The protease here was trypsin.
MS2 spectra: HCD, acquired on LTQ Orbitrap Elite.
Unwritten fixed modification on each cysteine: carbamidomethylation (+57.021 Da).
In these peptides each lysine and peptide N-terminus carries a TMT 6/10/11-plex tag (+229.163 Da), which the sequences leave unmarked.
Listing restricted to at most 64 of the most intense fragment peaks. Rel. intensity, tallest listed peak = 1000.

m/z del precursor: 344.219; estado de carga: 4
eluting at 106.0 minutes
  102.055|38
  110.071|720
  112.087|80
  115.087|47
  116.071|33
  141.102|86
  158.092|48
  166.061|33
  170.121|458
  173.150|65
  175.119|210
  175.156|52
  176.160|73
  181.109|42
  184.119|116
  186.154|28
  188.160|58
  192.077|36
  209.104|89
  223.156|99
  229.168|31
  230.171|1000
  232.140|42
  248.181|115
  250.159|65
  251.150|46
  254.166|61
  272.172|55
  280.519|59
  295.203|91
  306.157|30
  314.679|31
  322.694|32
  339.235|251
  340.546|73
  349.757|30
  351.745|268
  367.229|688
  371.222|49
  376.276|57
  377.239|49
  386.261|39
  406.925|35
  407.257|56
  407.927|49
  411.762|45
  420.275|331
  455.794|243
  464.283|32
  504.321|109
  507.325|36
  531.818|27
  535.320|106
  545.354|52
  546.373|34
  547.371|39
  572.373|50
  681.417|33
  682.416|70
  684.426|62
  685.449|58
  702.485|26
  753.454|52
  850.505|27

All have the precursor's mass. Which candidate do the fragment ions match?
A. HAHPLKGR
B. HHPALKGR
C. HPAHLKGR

Selected: C, HPAHLKGR. Tally of matched b and y ions: 8 for A, 8 for B and 13 for C.

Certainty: confident
Identified fragments: 175.119 [y1]; 232.140 [y2]; 295.203 [y3^2]; 702.485 [y4]; 351.745 [y4^2]; 420.275 [y5^2]; 280.519 [y5^3]; 455.794 [y6^2]; 504.321 [y7^2]; 367.229 [b1]; 184.119 [b1^2]; 464.283 [b2]; 535.320 [b3]; 158.092 [y1-NH3]; 572.373 [y3-NH3]; 411.762 [y5-NH3^2]; 339.235 [a1]; 507.325 [a3]; 181.109 [internal AH-CO]; 209.104 [internal AH]; 223.156 [internal HL-CO]; 251.150 [internal HL]; 306.157 [internal PAH]; 110.071 [imm. H]; 112.087 [imm. R-NH3]; 230.171 [intact tag]